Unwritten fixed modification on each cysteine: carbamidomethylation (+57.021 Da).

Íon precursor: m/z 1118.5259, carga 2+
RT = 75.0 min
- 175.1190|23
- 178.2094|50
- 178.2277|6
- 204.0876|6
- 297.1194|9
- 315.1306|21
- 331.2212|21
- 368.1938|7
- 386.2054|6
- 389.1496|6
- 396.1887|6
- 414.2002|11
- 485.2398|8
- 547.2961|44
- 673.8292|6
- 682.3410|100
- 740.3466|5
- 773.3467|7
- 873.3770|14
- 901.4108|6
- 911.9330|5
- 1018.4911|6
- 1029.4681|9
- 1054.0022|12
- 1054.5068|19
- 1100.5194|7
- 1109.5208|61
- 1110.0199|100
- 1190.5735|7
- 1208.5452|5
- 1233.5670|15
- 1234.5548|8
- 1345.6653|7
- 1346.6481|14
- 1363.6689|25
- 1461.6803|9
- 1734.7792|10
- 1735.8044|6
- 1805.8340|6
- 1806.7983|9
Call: EANVACLDLGFQQGADSERR (secure)
Chemical formula: C91H146N30O34S; Precursor mass error: +1.5 ppm; Bond coverage: 9 of 19; Organism: Macaca mulatta
Ion assignments: 682.3410 [y12++], 1110.0199 [precursor-NH3++], 1109.5208 [precursor-H2O++], 547.2961 [y4], 1363.6689 [y12], 175.1190 [y1], 315.1306 [b3], 331.2212 [y2], 1054.5068 [y19++ isotope], 1233.5670 [y11-NH3], 1346.6481 [y12-NH3], 873.3770 [b8], 1054.0022 [y19++], 414.2002 [b4], 1734.7792 [y15-NH3], 1029.4681 [y9-NH3], 1461.6803 [y13-NH3], 297.1194 [b3-H2O], 485.2398 [b5], 773.3467 [y7-NH3], 1345.6653 [y12-H2O], 396.1887 [b4-H2O], 901.4108 [y8-NH3], 386.2054 [a4], 389.1496 [internal-CLD], 673.8292 [y12-NH3++], 1018.4911 [y18++], 1805.8340 [y16-NH3], 911.9330 [y16++], 740.3466 [b7-H2O]

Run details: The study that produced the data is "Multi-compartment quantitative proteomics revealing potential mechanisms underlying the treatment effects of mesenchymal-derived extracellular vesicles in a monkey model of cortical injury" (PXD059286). The sample is from Macaca mulatta. Conditions of this sample: material: depleted plasma; health: cortical injury of primary motor cortex; time: 14 days after injury (before second infusion). Cleaved with trypsin. MS instrument: Orbitrap Fusion Lumos | fragmentation: HCD.